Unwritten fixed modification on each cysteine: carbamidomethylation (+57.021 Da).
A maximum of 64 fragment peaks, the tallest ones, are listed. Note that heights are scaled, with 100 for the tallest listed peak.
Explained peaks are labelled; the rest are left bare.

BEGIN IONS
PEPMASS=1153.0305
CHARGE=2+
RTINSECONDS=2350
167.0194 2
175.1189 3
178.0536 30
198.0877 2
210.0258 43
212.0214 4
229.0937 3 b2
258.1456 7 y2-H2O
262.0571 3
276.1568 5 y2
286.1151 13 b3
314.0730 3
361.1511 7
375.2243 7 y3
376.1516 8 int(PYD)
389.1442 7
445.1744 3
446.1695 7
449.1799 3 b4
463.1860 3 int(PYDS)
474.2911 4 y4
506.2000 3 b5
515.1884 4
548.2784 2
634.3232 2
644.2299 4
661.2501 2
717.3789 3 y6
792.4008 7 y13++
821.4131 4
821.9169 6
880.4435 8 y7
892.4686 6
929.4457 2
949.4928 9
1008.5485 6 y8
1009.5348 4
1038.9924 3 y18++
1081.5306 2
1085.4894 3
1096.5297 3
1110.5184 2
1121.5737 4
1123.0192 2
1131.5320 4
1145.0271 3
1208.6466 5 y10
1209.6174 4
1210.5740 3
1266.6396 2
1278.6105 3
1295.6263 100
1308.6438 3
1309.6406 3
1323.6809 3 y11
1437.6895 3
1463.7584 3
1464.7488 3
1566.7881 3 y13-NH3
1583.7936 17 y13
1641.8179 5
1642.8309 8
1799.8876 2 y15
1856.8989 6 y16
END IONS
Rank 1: [+43.0058]-ANGYGSEPYDSIKYNEVVEK (90%)
Mods: carbamylation on the N-terminus; Chemical formula: C101H149N25O37; Calculated monoisotopic mass: 2304.0546 Da; Precursor error: -3.5 ppm; Explained intensity: 27%; Precursor neutral mass: 2304.046 Da; Residues the ladder does not order: A1-N2, S6-E7, P8-Y9, S11-I12, N15-E16, E19-K20

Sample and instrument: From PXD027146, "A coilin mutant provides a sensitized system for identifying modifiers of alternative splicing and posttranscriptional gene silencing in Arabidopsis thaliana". The material is from Arabidopsis thaliana. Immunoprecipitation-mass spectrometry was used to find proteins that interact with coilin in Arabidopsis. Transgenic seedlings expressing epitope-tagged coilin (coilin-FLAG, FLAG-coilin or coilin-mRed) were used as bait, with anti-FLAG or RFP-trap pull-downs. Sample conditions: strain: Col-0; material: seedlings; time: 2 weeks old. Digest: trypsin. Instrument: Q Exactive; fragmentation: HCD.